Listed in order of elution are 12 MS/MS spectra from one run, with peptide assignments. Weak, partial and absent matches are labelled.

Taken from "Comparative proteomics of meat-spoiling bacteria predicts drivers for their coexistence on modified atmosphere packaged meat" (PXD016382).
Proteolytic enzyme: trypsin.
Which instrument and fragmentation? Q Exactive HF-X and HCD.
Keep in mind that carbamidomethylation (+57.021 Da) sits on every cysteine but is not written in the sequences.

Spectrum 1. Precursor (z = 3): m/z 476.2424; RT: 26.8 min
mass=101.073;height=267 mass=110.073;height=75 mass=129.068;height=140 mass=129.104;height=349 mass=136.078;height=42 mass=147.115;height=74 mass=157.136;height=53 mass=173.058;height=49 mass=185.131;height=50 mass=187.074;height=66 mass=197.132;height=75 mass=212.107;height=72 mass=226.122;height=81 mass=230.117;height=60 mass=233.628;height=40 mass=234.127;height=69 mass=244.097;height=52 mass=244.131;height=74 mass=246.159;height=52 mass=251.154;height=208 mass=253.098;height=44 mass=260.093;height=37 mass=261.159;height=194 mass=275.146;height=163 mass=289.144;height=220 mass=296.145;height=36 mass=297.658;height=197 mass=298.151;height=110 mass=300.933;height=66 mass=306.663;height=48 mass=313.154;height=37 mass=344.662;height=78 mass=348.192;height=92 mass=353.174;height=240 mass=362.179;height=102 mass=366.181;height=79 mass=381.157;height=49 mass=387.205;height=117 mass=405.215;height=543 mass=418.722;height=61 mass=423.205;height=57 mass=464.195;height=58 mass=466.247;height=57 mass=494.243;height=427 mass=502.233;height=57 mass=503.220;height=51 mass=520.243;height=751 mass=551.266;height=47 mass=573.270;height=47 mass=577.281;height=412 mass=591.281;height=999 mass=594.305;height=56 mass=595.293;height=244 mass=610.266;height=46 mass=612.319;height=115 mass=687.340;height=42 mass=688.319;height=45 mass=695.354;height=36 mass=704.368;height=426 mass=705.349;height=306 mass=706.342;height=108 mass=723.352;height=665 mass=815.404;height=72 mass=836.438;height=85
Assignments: 147.115 y1 | 261.159 y2 | 348.192 y3 | 405.215 y4 | 520.243 y5 | 591.281 y6 | 296.145 y6^2 | 704.368 y7 | 251.154 b2 | 366.181 b3 | 423.205 b4 | 212.107 b4^2 | 494.243 b5 | 595.293 b6 | 298.151 b6^2 | 723.352 b7 | 362.179 b7^2 | 836.438 b8 | 418.722 b8^2 | 129.104 y1-H2O | 244.131 y2-NH3 | 387.205 y4-H2O | 502.233 y5-H2O | 503.220 y5-NH3 | 573.270 y6-H2O | 687.340 y7-NH3 | 815.404 y8-NH3 | 577.281 b6-H2O | 289.144 b6-H2O^2 | 353.174 b7-H2O^2 | 466.247 a5 | 695.354 a7 | 129.068 int GA | 157.136 int LA-CO | 173.058 int DG | 185.131 int LA | 187.074 int AD | 230.117 int TQ | 244.097 int DGA | 253.098 int HD | 260.093 int DGS | 381.157 int HDGA | 101.073 imm Q | 110.073 imm H
Best candidate: LHDGATQLADGSNK (near certain, 99%)
Calculated mass: 1425.6848 Da
Measured neutral mass: 1425.705 Da

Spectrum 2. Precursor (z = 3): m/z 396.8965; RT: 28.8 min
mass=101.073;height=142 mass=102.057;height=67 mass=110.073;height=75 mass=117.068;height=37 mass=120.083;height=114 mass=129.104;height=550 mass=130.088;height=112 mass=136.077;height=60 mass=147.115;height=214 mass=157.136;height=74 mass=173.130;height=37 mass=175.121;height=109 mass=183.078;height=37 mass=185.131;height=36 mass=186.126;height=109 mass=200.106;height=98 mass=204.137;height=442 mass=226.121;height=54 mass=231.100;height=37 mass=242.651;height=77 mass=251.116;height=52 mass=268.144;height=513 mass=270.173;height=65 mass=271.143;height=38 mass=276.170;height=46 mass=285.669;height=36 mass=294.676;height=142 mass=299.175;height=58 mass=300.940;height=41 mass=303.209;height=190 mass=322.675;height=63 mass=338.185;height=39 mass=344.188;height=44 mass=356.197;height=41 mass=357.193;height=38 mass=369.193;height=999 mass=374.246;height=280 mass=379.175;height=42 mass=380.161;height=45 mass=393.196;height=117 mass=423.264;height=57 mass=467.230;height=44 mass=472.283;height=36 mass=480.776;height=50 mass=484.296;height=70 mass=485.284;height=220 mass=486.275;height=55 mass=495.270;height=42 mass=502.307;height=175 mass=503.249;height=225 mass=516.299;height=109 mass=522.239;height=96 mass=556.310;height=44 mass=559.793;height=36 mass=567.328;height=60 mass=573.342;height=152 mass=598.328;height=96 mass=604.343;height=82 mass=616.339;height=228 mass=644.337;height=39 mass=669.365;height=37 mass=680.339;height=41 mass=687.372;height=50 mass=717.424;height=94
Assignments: 147.115 y1 | 204.137 y2 | 303.209 y3 | 374.246 y4 | 502.307 y5 | 573.342 y6 | 503.249 b5 | 616.339 b6 | 687.372 b7 | 344.188 b7^2 | 129.104 y1-H2O | 130.088 y1-NH3 | 186.126 y2-H2O | 485.284 y5-NH3 | 556.310 y6-NH3 | 356.197 b4-H2O | 598.328 b6-H2O | 669.365 b7-H2O | 117.068 a2 | 271.143 int AQA | 299.175 int QAV | 472.283 int KTEL | 101.073 imm Q | 102.057 imm E
Best candidate: GSKTELAQAVGK (near certain, 99%)
Calculated mass: 1187.6510 Da
Measured neutral mass: 1187.668 Da

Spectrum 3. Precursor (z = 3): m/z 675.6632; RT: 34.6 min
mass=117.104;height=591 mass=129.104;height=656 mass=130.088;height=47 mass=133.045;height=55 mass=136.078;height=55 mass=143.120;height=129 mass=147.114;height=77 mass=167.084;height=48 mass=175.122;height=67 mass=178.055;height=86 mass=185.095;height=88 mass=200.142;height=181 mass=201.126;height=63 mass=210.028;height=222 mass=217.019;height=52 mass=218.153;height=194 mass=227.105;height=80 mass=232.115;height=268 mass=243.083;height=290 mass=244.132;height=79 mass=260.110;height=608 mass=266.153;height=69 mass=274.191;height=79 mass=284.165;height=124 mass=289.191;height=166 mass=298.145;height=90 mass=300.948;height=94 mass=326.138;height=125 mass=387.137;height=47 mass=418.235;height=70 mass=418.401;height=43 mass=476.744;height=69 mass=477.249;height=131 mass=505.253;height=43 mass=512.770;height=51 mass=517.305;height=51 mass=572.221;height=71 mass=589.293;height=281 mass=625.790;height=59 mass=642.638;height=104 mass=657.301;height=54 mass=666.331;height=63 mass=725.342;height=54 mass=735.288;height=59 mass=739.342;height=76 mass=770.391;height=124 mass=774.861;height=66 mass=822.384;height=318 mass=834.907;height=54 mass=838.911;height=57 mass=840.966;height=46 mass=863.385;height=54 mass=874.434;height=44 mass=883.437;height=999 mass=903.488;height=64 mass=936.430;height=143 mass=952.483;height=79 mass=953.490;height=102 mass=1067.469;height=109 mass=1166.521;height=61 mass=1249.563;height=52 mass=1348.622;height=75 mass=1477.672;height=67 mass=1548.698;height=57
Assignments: 218.153 y2 | 289.191 y3 | 418.235 y4 | 517.305 y5 | 903.488 y9 | 770.391 y14^2 | 834.907 y15^2 | 883.437 y16^2 | 589.293 y16^3 | 642.638 y17^3 | 260.110 b2 | 200.142 y2-H2O | 201.126 y2-NH3 | 874.434 y16-H2O^2 | 232.115 a2 | 387.137 int CPE | 477.249 int GQYK | 572.221 int PECGQ | 735.288 int PECGQY | 133.045 imm C(cam) | 136.078 imm Y
Best candidate: VCPECGQYKGETVVEAKA (very likely, 90%)
Calculated mass: 2023.9343 Da
Measured neutral mass: 2023.968 Da

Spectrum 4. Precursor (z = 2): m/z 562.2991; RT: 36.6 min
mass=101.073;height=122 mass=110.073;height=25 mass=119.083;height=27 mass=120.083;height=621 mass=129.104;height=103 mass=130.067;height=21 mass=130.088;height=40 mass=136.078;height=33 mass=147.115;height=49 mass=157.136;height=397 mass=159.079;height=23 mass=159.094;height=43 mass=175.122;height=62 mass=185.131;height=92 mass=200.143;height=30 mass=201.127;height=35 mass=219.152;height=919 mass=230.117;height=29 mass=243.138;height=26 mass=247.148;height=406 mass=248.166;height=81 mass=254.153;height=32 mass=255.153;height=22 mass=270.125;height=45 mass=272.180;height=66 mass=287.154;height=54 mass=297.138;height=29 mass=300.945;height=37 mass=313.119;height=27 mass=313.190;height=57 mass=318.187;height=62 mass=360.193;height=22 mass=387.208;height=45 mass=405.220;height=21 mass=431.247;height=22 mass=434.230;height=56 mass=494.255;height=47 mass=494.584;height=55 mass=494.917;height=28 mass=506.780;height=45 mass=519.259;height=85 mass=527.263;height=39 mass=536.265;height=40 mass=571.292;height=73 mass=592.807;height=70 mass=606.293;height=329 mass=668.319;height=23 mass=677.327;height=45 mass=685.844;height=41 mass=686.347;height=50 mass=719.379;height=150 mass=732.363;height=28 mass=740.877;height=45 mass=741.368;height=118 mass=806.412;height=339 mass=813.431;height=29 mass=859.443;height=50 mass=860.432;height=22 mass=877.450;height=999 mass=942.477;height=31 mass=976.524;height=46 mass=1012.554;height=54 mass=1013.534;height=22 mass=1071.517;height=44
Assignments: 175.122 y1 | 519.259 y4 | 606.293 y5 | 719.379 y6 | 360.193 y6^2 | 806.412 y7 | 877.450 y8 | 976.524 y9 | 247.148 b2 | 318.187 b3 | 405.220 b4 | 859.443 y8-H2O | 387.208 b4-H2O | 219.152 a2 | 159.079 int AS | 201.127 int SL | 101.073 imm Q | 120.083 imm F
Best candidate: FVASLSSQER (near certain, 99%)
Calculated mass: 1122.5669 Da
Measured neutral mass: 1122.584 Da

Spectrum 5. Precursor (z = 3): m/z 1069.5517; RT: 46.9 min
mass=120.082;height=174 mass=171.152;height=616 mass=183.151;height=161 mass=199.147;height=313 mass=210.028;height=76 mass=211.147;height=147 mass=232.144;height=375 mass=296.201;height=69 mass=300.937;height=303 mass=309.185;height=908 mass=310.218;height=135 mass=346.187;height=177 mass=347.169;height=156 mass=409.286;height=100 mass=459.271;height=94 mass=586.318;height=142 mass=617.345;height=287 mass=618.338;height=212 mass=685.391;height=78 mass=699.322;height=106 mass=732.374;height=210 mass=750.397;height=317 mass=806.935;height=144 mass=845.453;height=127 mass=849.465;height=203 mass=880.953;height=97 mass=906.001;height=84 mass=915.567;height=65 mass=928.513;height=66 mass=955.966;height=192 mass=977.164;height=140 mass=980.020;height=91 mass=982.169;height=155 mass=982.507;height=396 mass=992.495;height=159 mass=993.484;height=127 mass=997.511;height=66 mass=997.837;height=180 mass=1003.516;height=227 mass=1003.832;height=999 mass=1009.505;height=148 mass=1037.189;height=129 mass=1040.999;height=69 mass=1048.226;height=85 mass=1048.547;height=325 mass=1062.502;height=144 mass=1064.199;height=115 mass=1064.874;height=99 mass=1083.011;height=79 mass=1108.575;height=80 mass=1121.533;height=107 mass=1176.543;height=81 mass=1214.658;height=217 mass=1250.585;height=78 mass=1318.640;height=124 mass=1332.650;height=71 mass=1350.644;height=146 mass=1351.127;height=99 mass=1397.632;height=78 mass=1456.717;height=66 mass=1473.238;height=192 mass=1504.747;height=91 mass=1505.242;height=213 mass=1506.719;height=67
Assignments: 232.144 y2 | 346.187 y3 | 459.271 y4 | 617.345 y6 | 732.374 y7 | 845.453 y8 | 992.495 y9 | 1121.533 y10 | 1504.747 y26^2 | 199.147 b2 | 296.201 b3 | 409.286 b4 | 915.567 b8 | 685.391 b12^2 | 849.465 b15^2 | 906.001 b16^2 | 171.152 a2 | 310.218 int VPI | 1505.242 y26^2 M+1
Best candidate: VVPIVHNRPIEDVNDIM[+15.9949]QEM[+15.9949]IDGTINGR (near certain, 99%)
Calculated mass: 3205.5860 Da
Measured neutral mass: 3205.633 Da

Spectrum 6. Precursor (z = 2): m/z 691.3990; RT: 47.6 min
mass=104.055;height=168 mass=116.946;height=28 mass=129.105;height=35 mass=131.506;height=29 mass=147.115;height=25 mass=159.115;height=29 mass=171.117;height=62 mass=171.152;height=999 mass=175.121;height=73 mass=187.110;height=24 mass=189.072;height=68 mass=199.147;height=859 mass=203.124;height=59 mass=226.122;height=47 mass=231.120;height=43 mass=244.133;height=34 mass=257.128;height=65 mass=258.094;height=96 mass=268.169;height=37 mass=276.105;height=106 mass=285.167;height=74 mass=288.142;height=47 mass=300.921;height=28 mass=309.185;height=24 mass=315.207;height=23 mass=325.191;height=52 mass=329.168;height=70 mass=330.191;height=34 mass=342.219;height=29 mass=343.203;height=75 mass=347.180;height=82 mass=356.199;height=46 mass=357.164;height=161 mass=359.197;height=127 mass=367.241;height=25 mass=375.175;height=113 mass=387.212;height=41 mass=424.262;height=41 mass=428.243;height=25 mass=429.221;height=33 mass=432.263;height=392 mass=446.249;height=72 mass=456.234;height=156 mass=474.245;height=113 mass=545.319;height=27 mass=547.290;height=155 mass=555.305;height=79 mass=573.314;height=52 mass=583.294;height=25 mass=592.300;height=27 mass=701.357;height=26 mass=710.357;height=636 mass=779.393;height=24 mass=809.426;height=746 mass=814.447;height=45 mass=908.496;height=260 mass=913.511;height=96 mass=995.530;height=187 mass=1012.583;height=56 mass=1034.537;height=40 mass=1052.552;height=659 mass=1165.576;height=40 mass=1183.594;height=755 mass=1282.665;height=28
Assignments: 147.115 y1 | 359.197 y3 | 701.357 y6 | 814.447 y7 | 913.511 y8 | 1012.583 y9 | 171.117 b2 | 129.105 y1-H2O | 244.133 y2-H2O
Best candidate: IGAGAVVINDIPDK (very likely, 90%)
Calculated mass: 1380.7613 Da
Measured neutral mass: 1380.783 Da
Probably co-isolated: VVMGSVVYDGSLR, charge 2, m/z 691.37; its peaks: 175.121 y1 | 199.147 b2 | 330.191 b3 | 387.212 b4 | 432.263 y4 | 474.245 b5 | 547.290 y5 | 573.314 b6 | 710.357 y6 | 809.426 y7 | 908.496 y8 | 995.530 y9 | 1052.552 y10 | 1183.594 y11 | 1282.665 y12

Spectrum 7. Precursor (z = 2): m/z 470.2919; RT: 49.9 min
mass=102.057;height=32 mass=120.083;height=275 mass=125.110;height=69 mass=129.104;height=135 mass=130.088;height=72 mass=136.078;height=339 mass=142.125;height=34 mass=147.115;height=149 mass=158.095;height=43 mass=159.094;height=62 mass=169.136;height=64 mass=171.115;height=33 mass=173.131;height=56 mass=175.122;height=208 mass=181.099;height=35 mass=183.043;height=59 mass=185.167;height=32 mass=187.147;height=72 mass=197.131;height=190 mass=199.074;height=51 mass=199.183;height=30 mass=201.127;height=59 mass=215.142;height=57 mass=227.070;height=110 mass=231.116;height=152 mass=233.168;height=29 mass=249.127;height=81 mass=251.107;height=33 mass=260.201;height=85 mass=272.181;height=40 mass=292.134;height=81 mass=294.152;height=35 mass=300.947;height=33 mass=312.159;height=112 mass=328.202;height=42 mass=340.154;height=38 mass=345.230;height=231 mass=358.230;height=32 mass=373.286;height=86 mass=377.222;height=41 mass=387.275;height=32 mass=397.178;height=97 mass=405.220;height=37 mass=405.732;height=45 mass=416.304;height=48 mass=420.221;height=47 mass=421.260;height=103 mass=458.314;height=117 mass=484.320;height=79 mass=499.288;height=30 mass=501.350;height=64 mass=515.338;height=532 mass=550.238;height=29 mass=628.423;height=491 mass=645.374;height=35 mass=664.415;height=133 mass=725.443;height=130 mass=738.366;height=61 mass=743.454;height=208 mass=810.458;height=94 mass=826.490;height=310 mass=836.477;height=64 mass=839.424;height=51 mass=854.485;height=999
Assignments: 147.115 y1 | 260.201 y2 | 373.286 y3 | 227.070 b2 | 340.154 b3 | 129.104 y1-H2O | 130.088 y1-NH3 | 199.074 a2 | 312.159 a3
Best candidate: [-17.0265]-QDLARLLK (very likely, 90%)
Calculated mass: 938.5549 Da
Measured neutral mass: 938.569 Da

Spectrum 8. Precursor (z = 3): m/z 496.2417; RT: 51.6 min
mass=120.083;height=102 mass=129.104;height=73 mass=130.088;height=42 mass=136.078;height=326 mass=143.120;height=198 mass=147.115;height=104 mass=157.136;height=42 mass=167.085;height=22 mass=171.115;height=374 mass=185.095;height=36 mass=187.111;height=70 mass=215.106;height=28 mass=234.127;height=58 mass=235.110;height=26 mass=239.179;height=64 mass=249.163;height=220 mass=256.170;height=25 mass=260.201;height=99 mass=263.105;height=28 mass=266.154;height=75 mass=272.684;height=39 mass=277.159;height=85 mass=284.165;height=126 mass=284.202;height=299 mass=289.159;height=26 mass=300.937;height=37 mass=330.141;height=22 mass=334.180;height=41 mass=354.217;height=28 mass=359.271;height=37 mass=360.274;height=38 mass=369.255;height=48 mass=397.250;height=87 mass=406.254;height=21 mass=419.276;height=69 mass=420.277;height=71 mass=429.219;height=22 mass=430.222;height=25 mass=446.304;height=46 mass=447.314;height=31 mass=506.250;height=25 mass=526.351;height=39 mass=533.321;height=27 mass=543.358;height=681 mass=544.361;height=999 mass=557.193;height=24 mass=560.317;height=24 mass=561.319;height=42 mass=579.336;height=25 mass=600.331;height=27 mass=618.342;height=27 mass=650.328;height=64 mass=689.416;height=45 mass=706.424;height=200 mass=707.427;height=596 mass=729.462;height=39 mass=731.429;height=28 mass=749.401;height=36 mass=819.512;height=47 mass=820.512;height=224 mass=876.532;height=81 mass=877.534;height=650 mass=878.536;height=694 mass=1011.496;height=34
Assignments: 147.115 y1 | 406.254 y3 | 650.328 y5 | 749.401 y6 | 1011.496 y8 | 506.250 y8^2 | 129.104 y1-H2O | 130.088 y1-NH3 | 234.127 a2 | 120.083 imm F
Best candidate: NFDVDFVDEMKK (very likely, 90%)
Calculated mass: 1485.6810 Da
Measured neutral mass: 1485.703 Da
Probably co-isolated: LGLYPSVLK, charge 2, m/z 495.32; its peaks: 171.115 b2 | 260.201 y2 | 284.202 b3 | 359.271 y3 | 446.304 y4 | 543.358 y5 | 706.424 y6 | 819.512 y7 | 876.532 y8

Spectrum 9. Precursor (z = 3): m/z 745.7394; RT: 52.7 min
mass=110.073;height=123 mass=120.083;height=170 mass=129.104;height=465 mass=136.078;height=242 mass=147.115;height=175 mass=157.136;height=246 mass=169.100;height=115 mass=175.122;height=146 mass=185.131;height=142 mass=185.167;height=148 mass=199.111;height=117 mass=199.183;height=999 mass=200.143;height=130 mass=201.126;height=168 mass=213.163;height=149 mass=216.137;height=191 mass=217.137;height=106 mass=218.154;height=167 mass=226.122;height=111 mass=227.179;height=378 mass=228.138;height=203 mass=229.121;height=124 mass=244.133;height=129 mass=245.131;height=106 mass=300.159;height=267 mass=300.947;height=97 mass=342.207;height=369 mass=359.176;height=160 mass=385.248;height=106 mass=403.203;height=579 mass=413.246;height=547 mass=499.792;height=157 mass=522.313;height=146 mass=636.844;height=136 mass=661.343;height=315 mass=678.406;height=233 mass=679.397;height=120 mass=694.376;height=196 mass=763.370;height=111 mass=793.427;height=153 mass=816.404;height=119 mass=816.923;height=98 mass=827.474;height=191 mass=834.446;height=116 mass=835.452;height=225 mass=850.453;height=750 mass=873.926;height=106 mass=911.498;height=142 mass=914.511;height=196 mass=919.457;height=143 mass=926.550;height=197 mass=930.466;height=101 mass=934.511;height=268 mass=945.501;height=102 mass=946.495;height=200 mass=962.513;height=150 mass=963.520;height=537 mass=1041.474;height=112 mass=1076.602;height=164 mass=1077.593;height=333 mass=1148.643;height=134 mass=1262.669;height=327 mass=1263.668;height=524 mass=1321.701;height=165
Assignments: 175.122 y1 | 522.313 y4 | 678.406 y6 | 793.427 y7 | 850.453 y8 | 963.520 y9 | 1077.593 y10 | 1321.701 y12 | 661.343 y12^2 | 946.495 y17^2 | 216.137 b2 | 914.511 b8 | 636.844 b11^2 | 199.111 b2-NH3 | 226.122 int GVS-H2O | 244.133 int GVS | 359.176 int PFN | 120.083 imm F
Best candidate: SKQVDKEVPFNIGDGVSFIR (very likely, 90%)
Calculated mass: 2234.1695 Da
Measured neutral mass: 2234.196 Da
Probably co-isolated: IIDAIQTECLLAK, charge 2, m/z 744.42; its peaks: 147.115 y1 | 218.154 y2 | 227.179 b2 | 342.207 b3 | 413.246 b4 | 834.446 y7 | 962.513 y8

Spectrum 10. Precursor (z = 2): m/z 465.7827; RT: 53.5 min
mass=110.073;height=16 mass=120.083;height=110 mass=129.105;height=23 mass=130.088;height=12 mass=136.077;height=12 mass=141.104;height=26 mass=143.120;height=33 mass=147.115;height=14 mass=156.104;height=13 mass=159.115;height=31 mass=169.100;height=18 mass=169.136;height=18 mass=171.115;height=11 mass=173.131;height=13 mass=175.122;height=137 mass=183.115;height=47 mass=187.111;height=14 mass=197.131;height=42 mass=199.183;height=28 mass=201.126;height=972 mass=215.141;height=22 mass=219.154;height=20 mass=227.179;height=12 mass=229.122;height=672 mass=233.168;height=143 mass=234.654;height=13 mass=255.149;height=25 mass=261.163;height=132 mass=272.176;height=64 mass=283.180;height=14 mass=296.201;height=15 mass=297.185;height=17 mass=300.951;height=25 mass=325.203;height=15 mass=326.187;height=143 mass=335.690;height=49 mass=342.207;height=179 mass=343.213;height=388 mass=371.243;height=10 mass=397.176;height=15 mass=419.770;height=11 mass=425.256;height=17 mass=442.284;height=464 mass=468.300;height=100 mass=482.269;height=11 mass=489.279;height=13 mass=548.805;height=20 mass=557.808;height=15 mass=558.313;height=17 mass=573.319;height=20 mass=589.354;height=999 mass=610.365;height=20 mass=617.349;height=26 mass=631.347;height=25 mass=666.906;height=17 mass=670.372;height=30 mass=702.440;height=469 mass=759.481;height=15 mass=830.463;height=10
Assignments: 175.122 y1 | 343.213 y3 | 442.284 y4 | 589.354 y5 | 702.440 y6 | 229.122 b2 | 342.207 b3 | 489.279 b4 | 325.203 y3-H2O | 326.187 y3-NH3 | 425.256 y4-NH3 | 201.126 a2 | 141.104 int PA-CO | 169.100 int PA | 169.136 int VP-CO | 197.131 int VP | 199.183 int LL-CO | 227.179 int LL | 233.168 int LF-CO | 261.163 int LF | 120.083 imm F
Best candidate: DLLFVPAR (very likely, 95%)
Calculated mass: 929.5335 Da
Measured neutral mass: 929.551 Da

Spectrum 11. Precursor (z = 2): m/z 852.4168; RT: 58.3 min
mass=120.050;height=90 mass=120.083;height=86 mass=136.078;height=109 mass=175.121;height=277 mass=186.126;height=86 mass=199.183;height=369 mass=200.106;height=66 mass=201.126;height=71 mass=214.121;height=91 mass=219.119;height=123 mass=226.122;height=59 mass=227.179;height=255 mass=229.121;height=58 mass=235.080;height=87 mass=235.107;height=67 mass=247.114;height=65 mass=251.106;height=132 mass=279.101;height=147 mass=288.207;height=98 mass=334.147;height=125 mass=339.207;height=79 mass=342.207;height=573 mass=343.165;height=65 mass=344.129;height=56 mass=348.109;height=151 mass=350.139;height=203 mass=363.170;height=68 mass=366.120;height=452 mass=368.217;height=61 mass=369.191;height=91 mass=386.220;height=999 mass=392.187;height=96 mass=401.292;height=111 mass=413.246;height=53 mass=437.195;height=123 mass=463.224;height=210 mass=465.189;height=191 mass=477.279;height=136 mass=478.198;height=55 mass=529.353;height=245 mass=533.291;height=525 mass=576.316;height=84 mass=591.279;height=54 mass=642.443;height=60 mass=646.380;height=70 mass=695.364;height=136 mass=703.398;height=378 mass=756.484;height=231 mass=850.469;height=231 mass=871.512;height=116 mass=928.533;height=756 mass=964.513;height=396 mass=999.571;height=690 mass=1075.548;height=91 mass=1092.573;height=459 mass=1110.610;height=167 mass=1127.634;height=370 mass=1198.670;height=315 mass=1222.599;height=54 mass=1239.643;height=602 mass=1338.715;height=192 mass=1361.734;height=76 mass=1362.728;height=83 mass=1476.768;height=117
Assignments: 175.121 y1 | 386.220 y3 | 533.291 y4 | 646.380 y5 | 703.398 y6 | 850.469 y7 | 964.513 y8 | 1092.573 y9 | 1239.643 y10 | 1338.715 y11 | 235.080 b2 | 366.120 b3 | 465.189 b4 | 369.191 y3-NH3 | 1075.548 y9-NH3 | 348.109 b3-H2O | 120.050 a1 | 437.195 a4 | 120.083 imm F
Best candidate: M[+15.9949]SMVFQNFGLFPNR (likely, 75%); else MSM[+15.9949]VFQNFGLFPNR (long shot, 25%)
Measured neutral mass: 1702.819 Da
Probably co-isolated: LLDYAQAGDNIGALLR, charge 2, m/z 851.97; its peaks: 227.179 b2 | 288.207 y2 | 342.207 b3 | 401.292 y3 | 529.353 y5 | 642.443 y6 | 756.484 y7 | 871.512 y8 | 928.533 y9 | 999.571 y10 | 1127.634 y11 | 1198.670 y12 | 1361.734 y13 | 1476.768 y14

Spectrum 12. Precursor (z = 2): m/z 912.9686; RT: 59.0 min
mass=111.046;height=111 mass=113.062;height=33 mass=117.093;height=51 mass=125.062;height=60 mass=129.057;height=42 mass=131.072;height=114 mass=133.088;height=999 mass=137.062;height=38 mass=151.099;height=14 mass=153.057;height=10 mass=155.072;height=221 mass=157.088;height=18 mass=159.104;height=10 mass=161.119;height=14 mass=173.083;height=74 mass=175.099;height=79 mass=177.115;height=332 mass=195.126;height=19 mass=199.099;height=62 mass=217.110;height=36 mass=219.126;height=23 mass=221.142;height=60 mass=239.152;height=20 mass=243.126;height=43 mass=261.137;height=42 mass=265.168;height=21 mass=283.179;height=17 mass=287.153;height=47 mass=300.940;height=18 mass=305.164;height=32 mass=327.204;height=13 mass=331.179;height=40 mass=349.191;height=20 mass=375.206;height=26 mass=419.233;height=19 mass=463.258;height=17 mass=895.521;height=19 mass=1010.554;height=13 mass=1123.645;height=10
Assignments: 1010.554 y9
Best candidate: DADTGELLADLITHGQR (toss-up, 60%); else other (toss-up, 40%)
Measured neutral mass: 1823.923 Da